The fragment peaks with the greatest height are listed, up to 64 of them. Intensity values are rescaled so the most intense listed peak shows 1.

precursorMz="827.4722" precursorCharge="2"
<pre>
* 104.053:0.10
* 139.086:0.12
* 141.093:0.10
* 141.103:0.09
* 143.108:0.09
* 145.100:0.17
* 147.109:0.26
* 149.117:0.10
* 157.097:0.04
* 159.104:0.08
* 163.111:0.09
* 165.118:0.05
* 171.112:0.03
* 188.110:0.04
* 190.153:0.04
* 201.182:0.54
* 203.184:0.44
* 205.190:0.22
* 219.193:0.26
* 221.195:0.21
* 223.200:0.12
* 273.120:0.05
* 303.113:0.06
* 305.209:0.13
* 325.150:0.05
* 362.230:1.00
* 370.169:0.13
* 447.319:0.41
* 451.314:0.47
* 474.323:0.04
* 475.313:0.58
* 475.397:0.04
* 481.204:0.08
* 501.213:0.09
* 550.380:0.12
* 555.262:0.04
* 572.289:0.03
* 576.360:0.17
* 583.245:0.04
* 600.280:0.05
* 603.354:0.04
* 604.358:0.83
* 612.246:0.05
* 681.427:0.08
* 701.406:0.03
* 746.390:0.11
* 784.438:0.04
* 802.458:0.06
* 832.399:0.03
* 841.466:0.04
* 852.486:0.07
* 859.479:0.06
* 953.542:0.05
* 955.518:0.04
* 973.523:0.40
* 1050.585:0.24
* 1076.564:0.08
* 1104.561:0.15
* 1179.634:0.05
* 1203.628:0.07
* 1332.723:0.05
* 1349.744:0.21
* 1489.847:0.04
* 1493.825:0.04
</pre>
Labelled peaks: y1 (451.314), y2 (550.380), y3 (681.427), y5 (852.486), y6 (953.542), y7 (1050.585), y8 (1179.634), b1 (362.230), b2 (475.313), b3 (604.358), b4 (701.406), b5 (802.458), b6 (859.479), b7 (973.523), b8 (1104.561), b9 (1203.628), b5-H2O (784.438), b6-H2O (841.466), b7-H2O (955.518), a2 (447.319), a3 (576.360), a8 (1076.564), internal TGN (273.120), internal GNM (303.113), internal PTGN (370.169), internal PTGNM (501.213), internal PTGNMV (600.280), Imm-M (104.053), tag ion (305.209)
Likeliest peptide: (itraq8)-GIEPTGNMVK(itraq8) [very high, 99%]
Mods: an iTRAQ 8-plex tag on the N-terminus and an iTRAQ 8-plex tag on K10; Chemical formula: C58[13C]14H124N18[15N]2O21S; Calculated mass: 1652.9381 Da; Mass error: -5.0 ppm; Cleavages seen: 9 of 9

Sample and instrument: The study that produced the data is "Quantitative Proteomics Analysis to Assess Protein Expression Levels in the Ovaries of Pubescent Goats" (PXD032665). In terms of species, the sample is from Capra hircus. Recorded for this sample: strain: Anhui white goat; material: ovary; itraq mix: prepubertal and pubertal ovaries. The protease used was trypsin. The data come from Q Exactive HF.